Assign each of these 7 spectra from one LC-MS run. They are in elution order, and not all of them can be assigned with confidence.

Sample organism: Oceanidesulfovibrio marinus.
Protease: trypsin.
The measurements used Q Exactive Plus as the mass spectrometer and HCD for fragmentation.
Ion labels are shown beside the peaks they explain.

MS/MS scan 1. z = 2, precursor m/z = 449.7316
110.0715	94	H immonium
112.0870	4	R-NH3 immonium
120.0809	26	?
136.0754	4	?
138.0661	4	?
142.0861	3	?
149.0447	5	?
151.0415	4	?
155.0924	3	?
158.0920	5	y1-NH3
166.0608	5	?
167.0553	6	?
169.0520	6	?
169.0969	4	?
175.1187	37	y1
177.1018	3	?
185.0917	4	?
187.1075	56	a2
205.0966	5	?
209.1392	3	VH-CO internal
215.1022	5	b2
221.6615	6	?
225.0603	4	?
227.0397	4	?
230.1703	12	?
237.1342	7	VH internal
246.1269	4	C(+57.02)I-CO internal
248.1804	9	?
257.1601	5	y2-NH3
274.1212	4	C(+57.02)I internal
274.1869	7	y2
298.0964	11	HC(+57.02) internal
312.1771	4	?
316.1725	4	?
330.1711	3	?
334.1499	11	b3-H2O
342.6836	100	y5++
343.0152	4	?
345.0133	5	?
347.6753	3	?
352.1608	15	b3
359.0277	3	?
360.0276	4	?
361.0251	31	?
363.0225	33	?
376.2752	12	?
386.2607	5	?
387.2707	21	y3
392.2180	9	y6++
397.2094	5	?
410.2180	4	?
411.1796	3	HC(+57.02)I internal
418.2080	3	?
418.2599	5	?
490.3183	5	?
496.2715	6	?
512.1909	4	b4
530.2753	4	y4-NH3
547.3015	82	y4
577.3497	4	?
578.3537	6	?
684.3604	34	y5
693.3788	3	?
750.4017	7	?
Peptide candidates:
- DVHC(+57.02)IVR (firm, 99%)
Chemical formula: C37H63N13O11S
Calculated mass: 897.4491 Da
Bonds covered: 6 of 6

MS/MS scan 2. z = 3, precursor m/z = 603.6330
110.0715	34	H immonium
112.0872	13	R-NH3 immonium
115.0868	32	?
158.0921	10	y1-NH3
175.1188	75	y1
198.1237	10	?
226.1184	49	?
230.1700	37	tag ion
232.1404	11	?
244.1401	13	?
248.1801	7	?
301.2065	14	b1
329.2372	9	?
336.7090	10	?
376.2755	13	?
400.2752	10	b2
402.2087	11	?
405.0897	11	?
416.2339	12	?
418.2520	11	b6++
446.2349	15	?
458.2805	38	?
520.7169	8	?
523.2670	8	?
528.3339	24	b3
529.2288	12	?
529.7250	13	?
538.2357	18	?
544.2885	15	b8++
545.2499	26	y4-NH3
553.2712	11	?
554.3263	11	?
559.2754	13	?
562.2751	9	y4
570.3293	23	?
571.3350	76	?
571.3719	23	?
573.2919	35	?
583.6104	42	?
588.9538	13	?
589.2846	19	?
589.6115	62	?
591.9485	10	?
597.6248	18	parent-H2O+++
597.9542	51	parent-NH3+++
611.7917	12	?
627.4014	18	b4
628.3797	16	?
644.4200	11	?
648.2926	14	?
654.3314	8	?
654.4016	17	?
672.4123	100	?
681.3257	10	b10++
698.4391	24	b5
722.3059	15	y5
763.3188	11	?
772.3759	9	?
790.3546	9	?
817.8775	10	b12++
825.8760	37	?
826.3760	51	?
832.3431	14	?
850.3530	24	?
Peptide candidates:
- (+229.16)-AVQVAHTEC(+57.02)NLC(+57.02)R with a sodium ion in place of a proton (+21.982 Da) (unlocalised) (good, 90%)

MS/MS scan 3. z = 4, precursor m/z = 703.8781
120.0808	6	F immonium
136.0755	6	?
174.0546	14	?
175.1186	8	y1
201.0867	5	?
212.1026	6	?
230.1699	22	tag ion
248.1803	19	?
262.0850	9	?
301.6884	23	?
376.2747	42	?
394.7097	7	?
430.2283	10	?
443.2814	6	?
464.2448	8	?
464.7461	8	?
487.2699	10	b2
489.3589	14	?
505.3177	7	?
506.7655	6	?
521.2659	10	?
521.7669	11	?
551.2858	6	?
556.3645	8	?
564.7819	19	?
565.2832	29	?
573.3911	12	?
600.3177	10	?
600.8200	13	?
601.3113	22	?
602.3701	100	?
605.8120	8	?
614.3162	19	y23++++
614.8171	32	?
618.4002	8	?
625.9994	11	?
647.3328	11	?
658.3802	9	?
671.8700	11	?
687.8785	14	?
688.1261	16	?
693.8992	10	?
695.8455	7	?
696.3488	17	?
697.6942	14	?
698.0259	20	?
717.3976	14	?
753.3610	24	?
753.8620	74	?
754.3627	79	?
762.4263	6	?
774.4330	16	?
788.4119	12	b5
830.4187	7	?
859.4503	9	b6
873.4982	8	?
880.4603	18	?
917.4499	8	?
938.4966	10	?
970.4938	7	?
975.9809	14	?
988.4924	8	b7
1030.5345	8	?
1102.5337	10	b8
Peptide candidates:
- (+229.16)-QEPGFAENVGMILVHN(+0.98)GVVRATSR isolated at M+1 (fair, 75%)
- (+229.16)-QEPGFAENVGMILVHNGVVRATSR isolated at M+2 (speculative, 5%)
The 1 Da shift has two readings: isotope or deamidation.

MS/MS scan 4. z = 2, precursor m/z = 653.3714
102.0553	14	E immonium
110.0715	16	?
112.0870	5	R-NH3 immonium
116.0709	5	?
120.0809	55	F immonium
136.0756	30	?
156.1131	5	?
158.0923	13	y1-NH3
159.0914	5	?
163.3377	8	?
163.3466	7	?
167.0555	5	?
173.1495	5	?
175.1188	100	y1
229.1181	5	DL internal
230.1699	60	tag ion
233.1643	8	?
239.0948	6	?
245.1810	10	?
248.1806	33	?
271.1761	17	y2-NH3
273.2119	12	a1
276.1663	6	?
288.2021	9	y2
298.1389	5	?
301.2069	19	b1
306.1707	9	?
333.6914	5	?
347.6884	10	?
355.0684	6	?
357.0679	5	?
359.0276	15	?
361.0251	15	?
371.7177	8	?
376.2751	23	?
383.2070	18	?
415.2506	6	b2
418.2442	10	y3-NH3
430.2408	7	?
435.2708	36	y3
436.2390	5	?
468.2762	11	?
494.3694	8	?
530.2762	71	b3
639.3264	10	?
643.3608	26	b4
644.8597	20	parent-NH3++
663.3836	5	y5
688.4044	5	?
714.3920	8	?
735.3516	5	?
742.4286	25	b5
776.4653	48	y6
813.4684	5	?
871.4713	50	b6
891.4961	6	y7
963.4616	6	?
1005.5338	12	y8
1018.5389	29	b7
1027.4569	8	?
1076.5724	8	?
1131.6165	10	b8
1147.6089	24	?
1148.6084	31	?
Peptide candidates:
- (+229.16)-ANDLVEFIR (firm, 99%)
Chemical formula: C56[13C]4H97N14[15N]O17
Calculated mass: 1304.7291 Da
Bonds covered: 8 of 8

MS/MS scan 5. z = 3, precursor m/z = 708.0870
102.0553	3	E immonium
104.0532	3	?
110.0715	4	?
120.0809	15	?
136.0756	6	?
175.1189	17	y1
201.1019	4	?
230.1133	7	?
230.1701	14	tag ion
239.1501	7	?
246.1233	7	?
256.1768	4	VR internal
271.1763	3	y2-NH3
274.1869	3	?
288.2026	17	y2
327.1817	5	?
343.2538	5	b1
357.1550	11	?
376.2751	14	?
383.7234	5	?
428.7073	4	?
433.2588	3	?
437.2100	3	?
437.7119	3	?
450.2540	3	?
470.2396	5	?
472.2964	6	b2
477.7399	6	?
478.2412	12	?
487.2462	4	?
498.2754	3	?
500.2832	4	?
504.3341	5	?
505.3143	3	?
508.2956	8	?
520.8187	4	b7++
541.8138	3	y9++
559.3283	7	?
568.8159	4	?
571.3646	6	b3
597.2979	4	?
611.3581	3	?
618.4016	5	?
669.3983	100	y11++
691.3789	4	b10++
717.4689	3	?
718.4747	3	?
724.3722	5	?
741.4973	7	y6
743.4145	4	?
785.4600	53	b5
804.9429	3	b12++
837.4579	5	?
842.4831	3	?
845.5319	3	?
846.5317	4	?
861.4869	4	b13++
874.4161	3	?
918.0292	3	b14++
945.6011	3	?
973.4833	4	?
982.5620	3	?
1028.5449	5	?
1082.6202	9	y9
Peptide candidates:
- (+229.16)-LEVVDVRPEDNLLIIR (firm, 99%)
Chemical formula: C92[13C]4H165N24[15N]O28
Calculated mass: 2121.2360 Da
Bonds covered: 10 of 15

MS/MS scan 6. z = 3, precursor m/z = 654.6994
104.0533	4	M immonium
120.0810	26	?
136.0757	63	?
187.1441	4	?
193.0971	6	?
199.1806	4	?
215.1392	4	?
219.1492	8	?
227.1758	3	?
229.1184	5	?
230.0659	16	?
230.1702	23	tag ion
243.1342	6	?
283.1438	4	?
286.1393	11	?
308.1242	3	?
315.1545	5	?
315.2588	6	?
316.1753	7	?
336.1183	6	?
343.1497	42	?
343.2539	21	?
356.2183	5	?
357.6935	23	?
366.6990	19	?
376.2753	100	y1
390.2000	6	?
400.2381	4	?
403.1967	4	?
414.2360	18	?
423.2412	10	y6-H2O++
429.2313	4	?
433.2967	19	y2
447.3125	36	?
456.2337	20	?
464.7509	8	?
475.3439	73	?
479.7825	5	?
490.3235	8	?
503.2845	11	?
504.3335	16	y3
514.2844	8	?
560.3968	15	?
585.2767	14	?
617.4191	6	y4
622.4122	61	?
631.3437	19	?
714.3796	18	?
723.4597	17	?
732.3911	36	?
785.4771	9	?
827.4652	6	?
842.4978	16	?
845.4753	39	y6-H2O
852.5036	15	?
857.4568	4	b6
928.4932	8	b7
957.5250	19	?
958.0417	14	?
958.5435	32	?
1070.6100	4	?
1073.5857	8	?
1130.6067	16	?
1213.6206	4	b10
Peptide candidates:
- (+229.16)-VGENLDAVADMLAGK(+229.16) isolated at M+1 (firm, 99%)
Chemical formula: C79[13C]8H147N19[15N]2O27S
Calculated mass: 1960.0705 Da
Bonds covered: 7 of 14

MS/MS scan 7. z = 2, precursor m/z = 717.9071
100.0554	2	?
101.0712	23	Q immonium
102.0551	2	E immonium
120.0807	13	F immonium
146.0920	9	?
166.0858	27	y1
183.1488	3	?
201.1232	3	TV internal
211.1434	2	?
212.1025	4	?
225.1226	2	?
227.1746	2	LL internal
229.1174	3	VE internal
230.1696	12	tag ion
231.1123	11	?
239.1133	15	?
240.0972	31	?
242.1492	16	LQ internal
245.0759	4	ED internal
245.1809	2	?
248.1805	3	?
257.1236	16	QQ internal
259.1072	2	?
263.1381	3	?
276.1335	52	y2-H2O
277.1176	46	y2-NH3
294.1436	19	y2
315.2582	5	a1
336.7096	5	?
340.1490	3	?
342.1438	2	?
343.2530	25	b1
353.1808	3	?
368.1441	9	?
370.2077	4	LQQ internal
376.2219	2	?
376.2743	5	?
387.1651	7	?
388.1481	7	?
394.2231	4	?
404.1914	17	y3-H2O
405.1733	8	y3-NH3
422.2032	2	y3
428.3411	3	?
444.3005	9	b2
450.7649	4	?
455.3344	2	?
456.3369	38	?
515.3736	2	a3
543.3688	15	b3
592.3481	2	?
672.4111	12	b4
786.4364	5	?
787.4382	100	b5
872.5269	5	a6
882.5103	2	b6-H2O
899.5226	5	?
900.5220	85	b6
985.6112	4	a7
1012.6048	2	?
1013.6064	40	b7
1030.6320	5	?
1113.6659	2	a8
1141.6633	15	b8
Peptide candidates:
- (+229.16)-LTVEDLLQQF (firm, 99%)
Chemical formula: C63[13C]4H108N13[15N]O20
Calculated mass: 1433.7969 Da
Bonds covered: 9 of 9